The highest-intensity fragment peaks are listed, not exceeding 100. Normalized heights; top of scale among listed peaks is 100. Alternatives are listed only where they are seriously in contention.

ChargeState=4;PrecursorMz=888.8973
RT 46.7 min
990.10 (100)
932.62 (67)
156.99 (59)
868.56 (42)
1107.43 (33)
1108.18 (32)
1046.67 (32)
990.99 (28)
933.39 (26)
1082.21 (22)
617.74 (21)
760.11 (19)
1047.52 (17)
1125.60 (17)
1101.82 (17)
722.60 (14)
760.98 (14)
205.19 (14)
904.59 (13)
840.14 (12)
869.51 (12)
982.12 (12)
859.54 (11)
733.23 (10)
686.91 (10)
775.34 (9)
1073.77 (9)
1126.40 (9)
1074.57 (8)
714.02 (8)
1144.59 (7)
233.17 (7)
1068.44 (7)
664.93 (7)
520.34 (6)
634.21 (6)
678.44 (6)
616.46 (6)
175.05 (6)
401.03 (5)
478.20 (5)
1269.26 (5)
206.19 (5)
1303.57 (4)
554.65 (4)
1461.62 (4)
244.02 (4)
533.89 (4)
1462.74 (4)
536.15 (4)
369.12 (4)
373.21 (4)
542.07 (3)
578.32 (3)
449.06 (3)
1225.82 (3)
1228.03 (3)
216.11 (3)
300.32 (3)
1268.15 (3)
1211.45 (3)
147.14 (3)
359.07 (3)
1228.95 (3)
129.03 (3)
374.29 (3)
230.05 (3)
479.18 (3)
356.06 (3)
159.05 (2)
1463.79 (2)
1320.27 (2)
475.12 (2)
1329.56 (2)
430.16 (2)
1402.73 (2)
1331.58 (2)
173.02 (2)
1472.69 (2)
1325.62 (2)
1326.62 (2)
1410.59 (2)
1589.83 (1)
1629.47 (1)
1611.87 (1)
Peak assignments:
m/z 156.99: y1-H2O
m/z 175.05: y1
m/z 205.19: a2
m/z 233.17: b2
m/z 430.16: b4-H2O
m/z 478.20: y3
m/z 617.74: y10++
m/z 686.91: b12-H2O++
m/z 733.23: b6
m/z 775.34: y13++
m/z 840.14: y14++
m/z 859.54: y24-H2O+++ or y15-H2O++
m/z 868.56: b24+++ or y15++
m/z 932.62: y17++
m/z 990.10: y18++
m/z 1046.67: y19++
m/z 1073.77: y29+++ or y20-NH3++
m/z 1082.21: y20++
m/z 1107.43: y30+++
m/z 1125.60: y21++
m/z 1303.57: b11
m/z 1331.58: y11-H2O
m/z 1402.73: y12-H2O
m/z 1461.62: b13
m/z 1462.74: b13 iso1
Possible peptides:
* TMTNERPEENTSAIDGAGEEADFHQASADFRR | 90%
Monoisotopic mass: 3551.5608 Da
Matched intensity: 56%
Cleavages seen: 12 of 31
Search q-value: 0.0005
Protein match: E3 ubiquitin-protein ligase HECW2 (Hecw2, Q6I6G8)
Location: 875-906
Species: Mus musculus
Neutral mass: 3551.560 Da

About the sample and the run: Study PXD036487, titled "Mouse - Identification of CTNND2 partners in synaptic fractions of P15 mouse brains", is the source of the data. Species sampled: Mus musculus. The sample: strain: Swiss; material: brain synaptic membrane fraction; time: postnatal day 15. Proteolysis: trypsin. The mass spectrometer used was Orbitrap Fusion, with HCD as the fragmentation method. Fragment tolerance: 0.5 m/z.